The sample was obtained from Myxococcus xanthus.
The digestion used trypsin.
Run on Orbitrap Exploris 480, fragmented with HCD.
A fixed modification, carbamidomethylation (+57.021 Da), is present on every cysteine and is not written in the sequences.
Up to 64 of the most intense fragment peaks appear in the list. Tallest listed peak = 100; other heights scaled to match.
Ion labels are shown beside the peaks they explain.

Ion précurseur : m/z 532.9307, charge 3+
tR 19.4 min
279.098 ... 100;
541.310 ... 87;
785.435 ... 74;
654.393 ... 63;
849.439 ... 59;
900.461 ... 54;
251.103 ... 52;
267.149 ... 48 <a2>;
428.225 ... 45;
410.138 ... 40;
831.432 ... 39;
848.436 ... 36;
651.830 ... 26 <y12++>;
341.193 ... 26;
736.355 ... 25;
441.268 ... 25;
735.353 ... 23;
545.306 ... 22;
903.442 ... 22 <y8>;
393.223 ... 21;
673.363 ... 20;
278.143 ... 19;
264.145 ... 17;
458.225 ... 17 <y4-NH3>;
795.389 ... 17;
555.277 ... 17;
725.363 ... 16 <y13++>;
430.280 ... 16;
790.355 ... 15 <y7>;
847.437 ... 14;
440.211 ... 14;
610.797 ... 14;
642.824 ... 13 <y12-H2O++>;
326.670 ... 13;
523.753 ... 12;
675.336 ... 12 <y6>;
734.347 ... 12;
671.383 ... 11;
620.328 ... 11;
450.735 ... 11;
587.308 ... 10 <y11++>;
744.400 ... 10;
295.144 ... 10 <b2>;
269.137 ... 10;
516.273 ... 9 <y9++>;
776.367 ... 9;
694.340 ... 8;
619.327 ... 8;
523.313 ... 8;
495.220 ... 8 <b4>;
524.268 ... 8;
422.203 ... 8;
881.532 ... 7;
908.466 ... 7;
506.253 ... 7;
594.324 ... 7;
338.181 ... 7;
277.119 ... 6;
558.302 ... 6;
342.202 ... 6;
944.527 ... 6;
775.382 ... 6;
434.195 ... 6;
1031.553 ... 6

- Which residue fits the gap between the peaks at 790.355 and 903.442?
  Difference 113.087, in line with leucine or isoleucine (L/I) (residue mass 113.084).

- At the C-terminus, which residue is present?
  That is lysine (K).

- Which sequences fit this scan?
  FFEAAKLDAEEAQK (prob. 0.90)
Probable second peptide in the scan: PTASTPPISAQDALAR [z=3] - y4 430.280, y5 545.306, b6 555.277, y6 673.363, y7 744.400, y8 831.432